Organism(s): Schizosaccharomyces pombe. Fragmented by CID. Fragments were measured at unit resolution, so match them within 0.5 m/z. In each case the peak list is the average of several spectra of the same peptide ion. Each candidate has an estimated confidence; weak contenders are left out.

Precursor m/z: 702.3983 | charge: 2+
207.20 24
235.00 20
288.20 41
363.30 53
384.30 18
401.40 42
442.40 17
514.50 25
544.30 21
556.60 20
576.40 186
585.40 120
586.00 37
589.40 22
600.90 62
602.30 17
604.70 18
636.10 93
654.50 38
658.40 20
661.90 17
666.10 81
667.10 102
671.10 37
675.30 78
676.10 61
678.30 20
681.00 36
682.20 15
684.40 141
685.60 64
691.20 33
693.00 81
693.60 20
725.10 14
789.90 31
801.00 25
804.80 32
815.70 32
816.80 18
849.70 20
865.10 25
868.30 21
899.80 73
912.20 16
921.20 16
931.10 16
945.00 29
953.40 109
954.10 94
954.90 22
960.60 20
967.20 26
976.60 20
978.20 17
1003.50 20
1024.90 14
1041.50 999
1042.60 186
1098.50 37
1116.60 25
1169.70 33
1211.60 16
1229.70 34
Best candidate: SFQPELSTLLLR
Estimated probability: 99%
Mods: none
Chemical formula: C64H106N16O19
Bond coverage: 7 of 11
Source protein: Probable Rho-type GTPase-activating protein 4 (rga4, O74360)
Order taken from the database: S1-F2, P4-E5, L6-T8
Ion assignments: 1041.50: y9, 1042.60: y9 13C, 576.40: y10-H2O++, 684.40: b6-H2O or y6-H2O, 585.40: y10++, 363.30: b3, 401.40: y3, 288.20: y2, 1098.50: b10-H2O, 1229.70: b11, 1169.70: y10, 815.70: y7, 514.50: y4, 1116.60: b10, 207.20: a2, 589.40: b5, 235.00: b2, 1003.50: b9, 816.80: y7 13C